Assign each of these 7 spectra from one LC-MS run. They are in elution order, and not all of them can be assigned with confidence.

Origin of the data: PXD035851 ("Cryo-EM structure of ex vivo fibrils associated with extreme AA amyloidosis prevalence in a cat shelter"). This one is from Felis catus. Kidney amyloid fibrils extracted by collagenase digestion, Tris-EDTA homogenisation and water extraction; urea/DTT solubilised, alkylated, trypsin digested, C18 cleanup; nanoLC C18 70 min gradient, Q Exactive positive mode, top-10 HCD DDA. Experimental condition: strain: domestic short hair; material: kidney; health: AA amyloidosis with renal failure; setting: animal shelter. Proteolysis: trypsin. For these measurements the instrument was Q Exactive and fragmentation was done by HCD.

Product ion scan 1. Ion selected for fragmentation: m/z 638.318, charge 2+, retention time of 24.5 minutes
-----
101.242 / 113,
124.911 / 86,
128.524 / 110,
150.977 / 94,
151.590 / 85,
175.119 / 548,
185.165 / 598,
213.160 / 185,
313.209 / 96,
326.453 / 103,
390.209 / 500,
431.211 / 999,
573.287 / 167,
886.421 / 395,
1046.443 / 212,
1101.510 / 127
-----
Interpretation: VISDAREN[+0.9840]SQR
Confidence: 85%
Next best: -
Backbone bonds with an ion: 4 of 10
Neutral mass: 1274.621 Da
Fragment ions:
| m/z | ion |
|---|---|
| 175.119 | y(1) |
| 185.165 | a(2) |
| 213.160 | b(2) |
| 390.209 | y(3) |
| 431.211 | y(7)++ |
| 886.421 | b(8) |
| 1046.443 | y(9)-NH3 |
| 1101.510 | b(10) |

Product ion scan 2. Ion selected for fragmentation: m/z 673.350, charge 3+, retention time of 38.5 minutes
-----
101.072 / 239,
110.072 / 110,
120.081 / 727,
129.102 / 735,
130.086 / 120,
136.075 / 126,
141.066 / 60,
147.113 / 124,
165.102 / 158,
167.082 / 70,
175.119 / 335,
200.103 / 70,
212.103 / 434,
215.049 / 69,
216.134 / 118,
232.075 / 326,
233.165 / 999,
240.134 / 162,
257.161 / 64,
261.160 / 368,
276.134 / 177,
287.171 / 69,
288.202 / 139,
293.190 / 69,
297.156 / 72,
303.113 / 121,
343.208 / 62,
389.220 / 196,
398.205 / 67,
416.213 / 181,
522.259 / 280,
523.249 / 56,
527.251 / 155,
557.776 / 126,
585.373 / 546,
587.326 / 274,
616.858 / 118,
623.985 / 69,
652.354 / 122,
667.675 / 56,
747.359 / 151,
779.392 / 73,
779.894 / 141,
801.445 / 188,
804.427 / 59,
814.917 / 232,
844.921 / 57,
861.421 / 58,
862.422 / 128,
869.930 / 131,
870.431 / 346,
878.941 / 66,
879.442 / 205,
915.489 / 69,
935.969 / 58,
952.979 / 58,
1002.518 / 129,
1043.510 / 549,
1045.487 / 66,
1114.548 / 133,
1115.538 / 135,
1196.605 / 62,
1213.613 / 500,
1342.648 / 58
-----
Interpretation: IFQASKEPNSNESPTVIR as its M+1 isotope
Confidence: 99%
Next best: -
Backbone bonds with an ion: 11 of 17
From protein: EGF-like domain-containing protein (LRP2, A0ABI8A380)
Position in protein: 2301-2318
Neutral mass: 2017.028 Da (M+1 peak)
Fragment ions:
| m/z | ion |
|---|---|
| 101.072 | imm(Q) |
| 120.081 | imm(F) |
| 175.119 | y(1) |
| 200.103 | internal QA |
| 212.103 | internal PN |
| 216.134 | internal SK |
| 233.165 | a(2) |
| 261.160 | b(2) |
| 276.134 | internal FQ |
| 287.171 | internal ASK |
| 288.202 | y(2) |
| 293.190 | y(5)++ |
| 389.220 | b(3) |
| 416.213 | internal ASKE |
| 585.373 | y(5) |
| 779.392 | y(14)++ |
| 779.894 | y(14)++ isotope |
| 801.445 | y(7) |
| 804.427 | b(7) |
| 814.917 | y(15)++ |
| 869.930 | y(16)-H2O++ |
| 870.431 | y(16)-NH3++ |
| 878.941 | y(16)++ |
| 879.442 | y(16)++ isotope |
| 915.489 | y(8) |
| 1002.518 | y(9) |
| 1196.605 | y(11)-NH3 |
| 1213.613 | y(11) |
| 1342.648 | y(12) |

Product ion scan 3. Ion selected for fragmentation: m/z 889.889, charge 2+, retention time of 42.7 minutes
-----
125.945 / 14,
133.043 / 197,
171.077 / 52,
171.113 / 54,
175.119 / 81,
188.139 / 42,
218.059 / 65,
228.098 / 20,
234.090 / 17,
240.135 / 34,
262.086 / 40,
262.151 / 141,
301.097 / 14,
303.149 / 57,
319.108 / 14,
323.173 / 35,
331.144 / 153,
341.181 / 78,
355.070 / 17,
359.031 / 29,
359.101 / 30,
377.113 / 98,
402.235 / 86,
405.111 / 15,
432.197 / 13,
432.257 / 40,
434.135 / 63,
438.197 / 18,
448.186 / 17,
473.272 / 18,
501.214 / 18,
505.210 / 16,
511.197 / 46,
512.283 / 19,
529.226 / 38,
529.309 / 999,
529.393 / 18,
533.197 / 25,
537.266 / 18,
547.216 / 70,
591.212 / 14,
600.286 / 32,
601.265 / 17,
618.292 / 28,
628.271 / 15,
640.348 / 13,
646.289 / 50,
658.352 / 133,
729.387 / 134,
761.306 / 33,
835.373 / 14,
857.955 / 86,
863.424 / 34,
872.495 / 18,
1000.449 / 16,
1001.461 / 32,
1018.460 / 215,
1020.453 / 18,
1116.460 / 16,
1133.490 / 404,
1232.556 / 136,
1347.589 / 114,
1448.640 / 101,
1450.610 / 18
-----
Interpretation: LGC[+57.0215]TDVDEC[+57.0215]AEPGLSR
Confidence: 99%
Next best: -
Backbone bonds with an ion: 12 of 15
From protein: Uromodulin (UMOD, A0ABI7Z939)
Position in protein: 106-121
Neutral mass: 1777.763 Da
Fragment ions:
| m/z | ion |
|---|---|
| 133.043 | imm(C(cam)) |
| 171.113 | b(2) |
| 175.119 | y(1) |
| 218.059 | internal GC[+57.0215] |
| 234.090 | internal C[+57.0215]T-CO |
| 262.086 | internal C[+57.0215]T |
| 262.151 | y(2) |
| 301.097 | internal GC[+57.0215]T-H2O |
| 303.149 | a(3) |
| 319.108 | internal GC[+57.0215]T |
| 331.144 | b(3) |
| 359.101 | internal C[+57.0215]TD-H2O |
| 377.113 | internal C[+57.0215]TD |
| 405.111 | internal DEC[+57.0215] |
| 432.197 | b(4) |
| 432.257 | y(4) |
| 434.135 | internal GC[+57.0215]TD |
| 512.283 | y(5)-NH3 |
| 529.309 | y(5) |
| 547.216 | b(5) |
| 618.292 | a(6) |
| 628.271 | b(6)-H2O |
| 640.348 | y(6)-H2O |
| 646.289 | b(6) |
| 658.352 | y(6) |
| 729.387 | y(7) |
| 761.306 | b(7) |
| 1000.449 | y(9)-H2O |
| 1018.460 | y(9) |
| 1116.460 | y(10)-NH3 |
| 1133.490 | y(10) |
| 1232.556 | y(11) |
| 1347.589 | y(12) |
| 1448.640 | y(13) |

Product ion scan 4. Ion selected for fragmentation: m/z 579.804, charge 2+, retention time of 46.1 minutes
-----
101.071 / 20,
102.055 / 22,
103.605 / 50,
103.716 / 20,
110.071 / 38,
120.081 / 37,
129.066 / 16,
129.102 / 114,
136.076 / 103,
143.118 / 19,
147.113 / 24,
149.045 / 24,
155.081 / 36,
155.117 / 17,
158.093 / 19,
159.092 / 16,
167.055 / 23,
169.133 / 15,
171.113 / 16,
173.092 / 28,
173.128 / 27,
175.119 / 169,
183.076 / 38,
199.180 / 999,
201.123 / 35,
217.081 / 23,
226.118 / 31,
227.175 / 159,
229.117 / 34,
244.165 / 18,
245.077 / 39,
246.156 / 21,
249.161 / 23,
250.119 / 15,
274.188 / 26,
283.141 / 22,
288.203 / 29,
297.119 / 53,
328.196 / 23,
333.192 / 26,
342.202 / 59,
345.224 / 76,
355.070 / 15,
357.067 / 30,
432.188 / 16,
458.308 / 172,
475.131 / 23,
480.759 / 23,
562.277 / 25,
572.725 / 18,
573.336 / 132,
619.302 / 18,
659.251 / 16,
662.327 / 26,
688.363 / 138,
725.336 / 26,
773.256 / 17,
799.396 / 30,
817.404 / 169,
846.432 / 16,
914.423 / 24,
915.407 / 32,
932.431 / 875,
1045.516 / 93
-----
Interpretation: LIDEDDIAVR
Confidence: 99%
Next best: -
Backbone bonds with an ion: 9 of 9
From protein: C4a anaphylatoxin (A0ABI7YU38)
Position in protein: 870-879
Neutral mass: 1157.593 Da
Fragment ions:
| m/z | ion |
|---|---|
| 102.055 | imm(E) |
| 143.118 | internal AV-CO |
| 158.093 | y(1)-NH3 |
| 171.113 | internal AV |
| 175.119 | y(1) |
| 199.180 | a(2) |
| 201.123 | internal ID-CO |
| 217.081 | internal DE-CO |
| 227.175 | b(2) |
| 229.117 | internal ID |
| 245.077 | internal DE |
| 274.188 | y(2) |
| 328.196 | y(3)-NH3 |
| 342.202 | b(3) |
| 345.224 | y(3) |
| 458.308 | y(4) |
| 475.131 | internal DEDD |
| 573.336 | y(5) |
| 688.363 | y(6) |
| 799.396 | y(7)-H2O |
| 817.404 | y(7) |
| 914.423 | y(8)-H2O |
| 915.407 | y(8)-NH3 |
| 932.431 | y(8) |
| 1045.516 | y(9) |

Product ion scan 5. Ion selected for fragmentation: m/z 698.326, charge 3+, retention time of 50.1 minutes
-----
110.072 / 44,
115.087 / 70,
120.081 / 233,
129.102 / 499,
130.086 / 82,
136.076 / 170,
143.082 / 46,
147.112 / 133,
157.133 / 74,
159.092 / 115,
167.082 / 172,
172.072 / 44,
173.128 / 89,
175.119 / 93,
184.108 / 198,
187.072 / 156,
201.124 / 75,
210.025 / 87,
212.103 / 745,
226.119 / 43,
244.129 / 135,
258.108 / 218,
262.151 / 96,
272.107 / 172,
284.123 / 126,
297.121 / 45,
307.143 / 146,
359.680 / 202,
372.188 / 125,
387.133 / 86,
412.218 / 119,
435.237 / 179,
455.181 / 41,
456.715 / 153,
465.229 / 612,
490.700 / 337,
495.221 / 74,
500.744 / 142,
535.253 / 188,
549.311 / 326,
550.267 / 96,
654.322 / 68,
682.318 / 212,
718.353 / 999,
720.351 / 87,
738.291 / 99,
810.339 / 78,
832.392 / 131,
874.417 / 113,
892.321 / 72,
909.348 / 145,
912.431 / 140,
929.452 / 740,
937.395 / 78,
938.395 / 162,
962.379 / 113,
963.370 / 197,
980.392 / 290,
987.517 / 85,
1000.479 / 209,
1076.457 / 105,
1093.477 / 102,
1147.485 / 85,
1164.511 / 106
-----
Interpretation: C[+39.9949]KDGFFGNALAPNPADKC[+57.0215]K
Confidence: 75%
Next best: -
Neutral mass: 2091.956 Da
Fragment ions:
| m/z | ion |
|---|---|
| 120.081 | imm(F) |
| 129.102 | y(1)-H2O |
| 130.086 | y(1)-NH3 |
| 147.112 | y(1) |
| 172.072 | internal GN |
| 184.108 | internal PN-CO |
| 187.072 | internal AD |
| 212.103 | internal PN |
| 244.129 | internal KD |
| 272.107 | b(2) |
| 284.123 | internal PAD |
| 307.143 | y(2) |
| 359.680 | y(6)++ |
| 387.133 | b(3) |
| 412.218 | internal PADK |
| 435.237 | y(3) |
| 455.181 | b(8)++ |
| 456.715 | y(8)-NH3++ |
| 465.229 | y(8)++ |
| 490.700 | b(9)++ |
| 495.221 | internal PNPAD |
| 500.744 | y(9)++ |
| 550.267 | y(4) |
| 718.353 | y(6) |
| 738.291 | b(6) |
| 832.392 | y(7) |
| 892.321 | b(8)-NH3 |
| 909.348 | b(8) |
| 912.431 | y(8)-NH3 |
| 929.452 | y(8) |
| 962.379 | b(9)-H2O |
| 963.370 | b(9)-NH3 |
| 980.392 | b(9) |
| 1000.479 | y(9) |
| 1076.457 | b(10)-NH3 |
| 1093.477 | b(10) |
| 1147.485 | b(11)-NH3 |
| 1164.511 | b(11) |

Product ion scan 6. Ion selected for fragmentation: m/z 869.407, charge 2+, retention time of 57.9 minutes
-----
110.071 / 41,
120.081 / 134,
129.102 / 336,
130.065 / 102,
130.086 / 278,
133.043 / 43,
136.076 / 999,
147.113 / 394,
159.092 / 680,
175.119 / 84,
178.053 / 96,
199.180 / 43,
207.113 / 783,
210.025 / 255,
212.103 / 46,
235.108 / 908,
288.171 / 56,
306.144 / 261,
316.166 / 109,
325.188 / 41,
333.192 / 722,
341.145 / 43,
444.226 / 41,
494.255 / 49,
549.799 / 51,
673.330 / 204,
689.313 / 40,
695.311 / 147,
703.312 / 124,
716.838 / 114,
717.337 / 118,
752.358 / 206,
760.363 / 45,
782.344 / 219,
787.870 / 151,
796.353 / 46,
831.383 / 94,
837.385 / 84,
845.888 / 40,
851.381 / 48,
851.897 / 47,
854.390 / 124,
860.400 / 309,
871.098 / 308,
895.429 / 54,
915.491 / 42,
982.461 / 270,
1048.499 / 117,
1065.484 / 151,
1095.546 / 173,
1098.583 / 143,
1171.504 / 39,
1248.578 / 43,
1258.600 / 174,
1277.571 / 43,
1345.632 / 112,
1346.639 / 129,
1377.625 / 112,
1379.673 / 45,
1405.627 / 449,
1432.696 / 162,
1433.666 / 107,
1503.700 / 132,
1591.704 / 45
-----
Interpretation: YAASSYLSLSPNEWK, carrying a sodium ion in place of a proton (+21.982 Da) at an undetermined site
Confidence: 90%
Next best: -
Neutral mass: 1736.799 Da
Fragment ions:
| m/z | ion |
|---|---|
| 129.102 | y(1)-H2O |
| 130.086 | y(1)-NH3 |
| 136.076 | imm(Y) |
| 147.113 | y(1) |
| 159.092 | imm(W) |
| 207.113 | a(2) |
| 212.103 | internal PN |
| 235.108 | b(2) |
| 306.144 | b(3) |
| 316.166 | y(2)-NH3 |
| 333.192 | y(2) |
| 673.330 | y(11)++ |
| 695.311 | y(5) |
| 716.838 | y(12)++ |
| 717.337 | y(12)++ isotope |
| 752.358 | y(13)++ |
| 782.344 | y(6) |
| 787.870 | y(14)++ |
| 860.400 | prec-H2O++ |
| 895.429 | y(7) |
| 982.461 | y(8) |
| 1095.546 | y(9) |
| 1258.600 | y(10) |
| 1345.632 | y(11) |
| 1346.639 | y(11) isotope |
| 1377.625 | a(13) |
| 1405.627 | b(13) |
| 1503.700 | y(13) |
| 1591.704 | b(14) |

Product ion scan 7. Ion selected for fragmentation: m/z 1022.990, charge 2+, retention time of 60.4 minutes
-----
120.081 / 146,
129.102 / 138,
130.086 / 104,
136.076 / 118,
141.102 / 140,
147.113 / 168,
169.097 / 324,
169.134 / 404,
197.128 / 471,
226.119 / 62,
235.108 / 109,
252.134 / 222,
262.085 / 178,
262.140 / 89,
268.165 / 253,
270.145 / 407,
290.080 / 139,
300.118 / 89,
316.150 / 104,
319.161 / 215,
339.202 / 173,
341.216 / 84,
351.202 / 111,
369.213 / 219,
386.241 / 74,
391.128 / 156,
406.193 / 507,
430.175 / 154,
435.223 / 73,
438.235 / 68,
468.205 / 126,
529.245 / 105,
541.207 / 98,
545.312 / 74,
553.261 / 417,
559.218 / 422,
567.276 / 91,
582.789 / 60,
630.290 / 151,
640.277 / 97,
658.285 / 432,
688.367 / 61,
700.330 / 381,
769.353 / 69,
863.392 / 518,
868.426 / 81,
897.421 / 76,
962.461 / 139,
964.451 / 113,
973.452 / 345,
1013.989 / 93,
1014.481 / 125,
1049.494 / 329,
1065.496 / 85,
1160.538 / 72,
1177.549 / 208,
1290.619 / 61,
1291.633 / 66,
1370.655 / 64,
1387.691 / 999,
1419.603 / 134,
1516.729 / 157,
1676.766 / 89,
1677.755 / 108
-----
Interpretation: VPATC[+57.0215]EPIQSVYFFSGDK
Confidence: 99%
Next best: -
Backbone bonds with an ion: 16 of 17
From protein: SMB domain-containing protein (VTN, A0ABI8A335)
Position in protein: 416-433
Neutral mass: 2043.965 Da
Fragment ions:
| m/z | ion |
|---|---|
| 120.081 | imm(F) |
| 129.102 | y(1)-H2O |
| 130.086 | y(1)-NH3 |
| 136.076 | imm(Y) |
| 141.102 | internal PA-CO |
| 147.113 | y(1) |
| 169.097 | internal PA |
| 169.134 | a(2) |
| 197.128 | b(2) |
| 235.108 | internal FS |
| 252.134 | internal PAT-H2O |
| 262.085 | internal TC[+57.0215] |
| 262.140 | y(2) |
| 268.165 | b(3) |
| 270.145 | internal PAT |
| 290.080 | internal C[+57.0215]E |
| 319.161 | y(3) |
| 339.202 | internal PIQ |
| 341.216 | a(4) |
| 351.202 | b(4)-H2O |
| 369.213 | b(4) |
| 391.128 | internal TC[+57.0215]E |
| 406.193 | y(4) |
| 430.175 | internal PATC[+57.0215] |
| 529.245 | b(5) |
| 553.261 | y(5) |
| 559.218 | internal PATC[+57.0215]E |
| 630.290 | a(6) |
| 640.277 | b(6)-H2O |
| 658.285 | b(6) |
| 688.367 | internal PIQSVY |
| 700.330 | y(6) |
| 863.392 | y(7) |
| 868.426 | b(8) |
| 962.461 | y(8) |
| 964.451 | y(17)-H2O++ |
| 973.452 | y(17)++ |
| 1013.989 | prec-H2O++ |
| 1014.481 | prec-NH3++ |
| 1049.494 | y(9) |
| 1065.496 | b(10)-H2O |
| 1177.549 | y(10) |
| 1370.655 | y(12)-NH3 |
| 1387.691 | y(12) |
| 1516.729 | y(13) |
| 1676.766 | y(14) |